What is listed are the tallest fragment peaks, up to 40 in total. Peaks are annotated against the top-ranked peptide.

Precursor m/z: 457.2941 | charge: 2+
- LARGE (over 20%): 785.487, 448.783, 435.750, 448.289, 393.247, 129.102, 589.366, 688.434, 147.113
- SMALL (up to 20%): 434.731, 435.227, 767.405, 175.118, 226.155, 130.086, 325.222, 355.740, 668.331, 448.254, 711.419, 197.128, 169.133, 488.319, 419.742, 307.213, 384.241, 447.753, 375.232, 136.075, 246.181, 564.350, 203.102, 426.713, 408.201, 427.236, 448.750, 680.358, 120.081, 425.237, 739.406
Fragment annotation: 169.133 int PV-CO; 175.118 y1; 197.128 int PV; 226.155 b2; 307.213 b3-H2O; 325.222 b3; 375.232 y3; 384.241 y7-H2O++; 393.247 y7++; 448.289 p-H2O++; 448.783 p-NH3++; 488.319 y4; 589.366 y5; 688.434 y6; 785.487 y7
Candidate: KPVTITVR (prob. 99%)
Molecular formula: C41H76N12O11; Theoretical neutral mass: 912.5757 Da; Matched intensity: 60%; Measured neutral mass: 912.574 Da; Residues whose order the peaks leave open: T6-V7

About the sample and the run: Sample details: run type: standard. How were the ions fragmented? By HCD. Origin: chemical peptide synthesis.